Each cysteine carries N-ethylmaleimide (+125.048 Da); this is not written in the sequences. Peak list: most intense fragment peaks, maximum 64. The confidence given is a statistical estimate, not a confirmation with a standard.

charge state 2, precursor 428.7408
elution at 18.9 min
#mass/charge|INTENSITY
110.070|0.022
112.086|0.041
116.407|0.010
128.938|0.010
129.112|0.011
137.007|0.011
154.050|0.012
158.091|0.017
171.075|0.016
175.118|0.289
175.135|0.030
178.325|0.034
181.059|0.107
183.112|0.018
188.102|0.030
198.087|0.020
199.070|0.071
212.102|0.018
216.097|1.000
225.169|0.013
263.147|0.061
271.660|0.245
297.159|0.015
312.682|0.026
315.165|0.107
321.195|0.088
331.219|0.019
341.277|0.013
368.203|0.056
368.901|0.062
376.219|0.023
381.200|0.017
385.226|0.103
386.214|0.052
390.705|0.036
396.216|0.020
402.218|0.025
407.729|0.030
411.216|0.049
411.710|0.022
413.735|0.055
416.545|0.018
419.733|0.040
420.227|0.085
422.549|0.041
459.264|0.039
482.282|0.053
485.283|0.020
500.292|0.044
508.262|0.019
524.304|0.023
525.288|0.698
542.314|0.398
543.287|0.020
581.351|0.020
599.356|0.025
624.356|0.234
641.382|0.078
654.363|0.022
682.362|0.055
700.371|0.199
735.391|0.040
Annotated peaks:
y_1: 175.118
y_2: 331.219
y_4: 542.314
y_4^2: 271.660
y_5: 641.382
y_5^2: 321.195
y_6^2: 385.226
b_2: 216.097
b_3: 315.165
b_6: 682.362
y_1-NH3: 158.091
y_4-H2O: 524.304
y_4-NH3: 525.288
y_4-NH3^2: 263.147
y_5-NH3: 624.356
y_5-NH3^2: 312.682
b_2-H2O: 198.087
b_2-NH3: 199.070
a_2: 188.102
a_6: 654.363
p-H2O^2: 419.733
p-NH3^2: 420.227
internal PN: 212.102
internal PNR: 368.203
imm R-NH3: 112.086
imm R: 129.112
Likeliest peptide: SQVPNRR, probability 95%
Modified residues: none
Share of listed intensity explained: 76%
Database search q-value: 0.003
Observed mass: 855.467 Da
Specificity: one end was not made by the enzyme

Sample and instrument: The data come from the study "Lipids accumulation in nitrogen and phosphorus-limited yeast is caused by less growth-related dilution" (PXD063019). Species listed for the study: Yarrowia lipolytica and Rhodotorula toruloides. The sample: strain: IFO0880; material: cells; method: label-free data-dependent acquisition, Orbitrap Fusion Lumos. Digest: trypsin. Fragmentation technique: HCD.